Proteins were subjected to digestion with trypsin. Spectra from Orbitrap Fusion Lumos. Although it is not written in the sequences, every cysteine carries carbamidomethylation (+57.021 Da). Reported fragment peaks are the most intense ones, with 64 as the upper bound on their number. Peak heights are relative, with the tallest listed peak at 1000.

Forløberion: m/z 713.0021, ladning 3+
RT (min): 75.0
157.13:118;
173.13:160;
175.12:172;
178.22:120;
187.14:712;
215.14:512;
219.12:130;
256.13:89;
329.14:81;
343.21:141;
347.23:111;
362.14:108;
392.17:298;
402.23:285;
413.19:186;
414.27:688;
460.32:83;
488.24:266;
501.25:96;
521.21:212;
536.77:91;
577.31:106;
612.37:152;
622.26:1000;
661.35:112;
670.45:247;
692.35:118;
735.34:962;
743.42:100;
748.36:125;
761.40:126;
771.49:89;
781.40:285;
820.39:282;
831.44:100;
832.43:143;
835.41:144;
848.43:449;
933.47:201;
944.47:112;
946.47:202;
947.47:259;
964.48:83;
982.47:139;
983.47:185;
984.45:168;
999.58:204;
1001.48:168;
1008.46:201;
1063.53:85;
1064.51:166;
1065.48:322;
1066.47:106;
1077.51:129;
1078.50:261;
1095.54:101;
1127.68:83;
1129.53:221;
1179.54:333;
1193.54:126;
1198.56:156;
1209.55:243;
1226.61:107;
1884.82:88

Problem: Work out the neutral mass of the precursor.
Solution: 2135.984 Da, i.e. (m/z − 1.00728) × 3.

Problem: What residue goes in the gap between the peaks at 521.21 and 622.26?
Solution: The residue mass of threonine (T) is 101.05, which matches the gap of 101.05.

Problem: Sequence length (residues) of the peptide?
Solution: 19 residues in total.

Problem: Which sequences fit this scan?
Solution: QFHPTGIYGAGCLITEGCR
Posterior probability: 99%

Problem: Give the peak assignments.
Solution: 175.12 y1 | 392.17 y3 | 521.21 y4 | 622.26 y5 | 735.34 y6 | 848.43 y7 | 1008.46 y8 | 1065.48 y9 | 1193.54 y11 | 413.19 b3 | 781.40 b7 | 944.47 b8 | 1001.48 b9 | 501.25 b9(2+) | 536.77 b10(2+) | 983.47 b9-18 | 984.45 b9-17 | 256.13 PTG internal

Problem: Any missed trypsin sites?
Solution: No, none.

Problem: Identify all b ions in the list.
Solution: b3, b7, b8, b9 and b10.

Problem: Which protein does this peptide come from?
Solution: Succinate dehydrogenase [ubiquinone] flavoprotein subunit, mitochondrial (SDHA, P31040), residues 294 to 312.

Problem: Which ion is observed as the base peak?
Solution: The peak at m/z 622.26 is assigned to y5, which represents the last 5 residues (TEGCR), charge 1+.